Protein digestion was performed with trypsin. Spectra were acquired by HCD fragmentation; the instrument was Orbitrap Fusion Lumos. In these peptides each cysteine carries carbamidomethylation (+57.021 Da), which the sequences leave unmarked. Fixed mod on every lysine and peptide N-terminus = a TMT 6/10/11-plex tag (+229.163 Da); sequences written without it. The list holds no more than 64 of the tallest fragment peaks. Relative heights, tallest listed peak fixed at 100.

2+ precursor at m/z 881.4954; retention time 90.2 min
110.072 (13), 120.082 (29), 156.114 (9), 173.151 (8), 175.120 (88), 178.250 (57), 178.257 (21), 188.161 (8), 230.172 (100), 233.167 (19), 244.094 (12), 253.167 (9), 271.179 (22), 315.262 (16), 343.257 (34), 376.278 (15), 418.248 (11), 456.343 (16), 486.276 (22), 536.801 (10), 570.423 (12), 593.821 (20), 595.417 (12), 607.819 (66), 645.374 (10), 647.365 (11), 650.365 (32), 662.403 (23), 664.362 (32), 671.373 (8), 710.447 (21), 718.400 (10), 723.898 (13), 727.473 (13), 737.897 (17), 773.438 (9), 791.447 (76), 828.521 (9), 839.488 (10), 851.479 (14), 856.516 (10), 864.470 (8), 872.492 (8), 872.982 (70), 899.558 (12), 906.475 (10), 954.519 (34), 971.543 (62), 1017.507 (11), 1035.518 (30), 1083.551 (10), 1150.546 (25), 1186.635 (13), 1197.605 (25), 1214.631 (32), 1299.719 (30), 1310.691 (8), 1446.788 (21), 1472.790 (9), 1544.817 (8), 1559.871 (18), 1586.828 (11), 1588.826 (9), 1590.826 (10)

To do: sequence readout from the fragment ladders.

The precursor, m/z 881.4954 with charge state 2+, has neutral mass 1760.976 Da.

y ions, from the C-terminus, starting at water plus a proton (19.018):
y1 175.120: +156.102 = R
y? 662.403: +487.283 = an unread stretch
y? 791.447: +129.044 = E
y? 906.475: +115.028 = D
y? 1035.518: +129.043 = E
y? 1150.546: +115.028 = D
The whole peptide (MH+) lies 611.44 above the last y ion, matching an unread stretch

b ions: N-terminus first, starting mass one proton (1.007):
b1 343.257: +342.250 = L/I with the terminal +229.16
b2 456.343: +113.086 = L/I
b4 727.473: +271.130 = a gap (could be D + R, in either order)
b5 856.516: +129.043 = E
b6 971.543: +115.027 = D
b8 1214.631: +243.088 = a gap (could be D + Q, or E + N, or G + W, in either order)

From b 456.343, y 1150.546 and the neutral mass: 156.10 = R
From b 1214.631, y 662.403 and the neutral mass: 114.04 = N
From b 1214.631, y 175.120 and the neutral mass: 373.24 = an unread stretch

Partial sequence: LLRDEDEN{373.24}R. Mass does not tell L from I, so L stands for either.

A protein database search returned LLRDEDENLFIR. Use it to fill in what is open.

- LFI: calculated 373.237, observed 373.24
The whole peptide comes to 1760.962 Da, against 1760.976 measured.

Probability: 0.99
Annotated peaks: 175.120 (y1), 662.403 (y5), 791.447 (y6), 906.475 (y7), 1035.518 (y8), 1150.546 (y9), 343.257 (b1), 456.343 (b2), 727.473 (b4), 856.516 (b5), 971.543 (b6), 486.276 (b6²⁺), 1214.631 (b8), 607.819 (b8²⁺), 664.362 (b9²⁺), 737.897 (b10²⁺), 271.179 (y2-NH3), 418.248 (y3-NH3), 645.374 (y5-NH3), 773.438 (y6-H2O), 1017.507 (y8-H2O), 595.417 (b3-NH3), 710.447 (b4-NH3), 839.488 (b5-NH3), 954.519 (b6-NH3), 1083.551 (b7-NH3), 1197.605 (b8-NH3), 1310.691 (b9-NH3), 315.262 (a1), 828.521 (a5), 1186.635 (a8), 872.492 (prec-H2O²⁺), 872.982 (prec-NH3²⁺), 244.094 (internal EN), 120.082 (immonium F), 230.172 (intact tag)